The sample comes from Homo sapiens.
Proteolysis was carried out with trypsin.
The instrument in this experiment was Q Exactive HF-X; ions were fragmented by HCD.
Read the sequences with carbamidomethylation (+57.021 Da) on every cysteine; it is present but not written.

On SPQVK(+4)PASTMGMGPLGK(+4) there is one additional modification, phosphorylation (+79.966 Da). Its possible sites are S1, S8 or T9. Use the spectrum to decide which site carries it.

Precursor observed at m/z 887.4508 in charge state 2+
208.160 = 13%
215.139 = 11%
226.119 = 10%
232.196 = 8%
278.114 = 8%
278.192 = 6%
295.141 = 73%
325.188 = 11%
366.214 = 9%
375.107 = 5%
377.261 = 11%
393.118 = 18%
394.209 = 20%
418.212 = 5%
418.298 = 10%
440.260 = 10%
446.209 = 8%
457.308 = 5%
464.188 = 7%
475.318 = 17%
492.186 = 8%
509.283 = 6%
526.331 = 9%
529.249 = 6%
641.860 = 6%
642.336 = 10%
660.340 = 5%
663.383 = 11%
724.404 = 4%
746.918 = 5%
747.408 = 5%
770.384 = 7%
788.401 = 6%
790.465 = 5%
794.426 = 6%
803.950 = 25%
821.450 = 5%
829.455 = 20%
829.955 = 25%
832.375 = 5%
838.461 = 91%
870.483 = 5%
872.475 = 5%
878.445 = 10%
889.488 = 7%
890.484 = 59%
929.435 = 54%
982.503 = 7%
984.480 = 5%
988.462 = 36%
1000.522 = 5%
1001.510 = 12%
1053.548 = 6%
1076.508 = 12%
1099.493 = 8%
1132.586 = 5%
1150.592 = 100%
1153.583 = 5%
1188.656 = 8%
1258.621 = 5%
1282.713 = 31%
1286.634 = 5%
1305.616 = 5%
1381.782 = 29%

Looking at y12 at 1150.592, y13 at 1282.713 and y14 at 1381.782, the match is with S1, not with S8. The evidence from y12 at 1150.592, y13 at 1282.713 and y14 at 1381.782 fits S1 and not T9. The residue carrying it is S1: S(ph)PQVK(+4)PASTMGMGPLGK(+4).

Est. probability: 99%
Fragment annotation: y2 208.160 | internal PQ 226.119 | internal VK(+4) 232.196 | b3-H3PO4 295.141 | internal PQV 325.188 | b3-H2O 375.107 | b3 393.118 | b4-H3PO4 394.209 | y4 418.298 | internal PQVK(+4) 457.308 | y5 475.318 | b4 492.186 | b5-H3PO4 526.331 | y13++ 641.860 | y7 663.383 | y15-NH3++ 746.918 | y8 794.426 | y16++ 803.950 | parent-H3PO4++ 838.461 | parent-H2O++ 878.445 | y10 982.503 | y11 1053.548 | y12-H2O 1132.586 | y12 1150.592 | b13-H3PO4 1258.621 | y13 1282.713 | y14 1381.782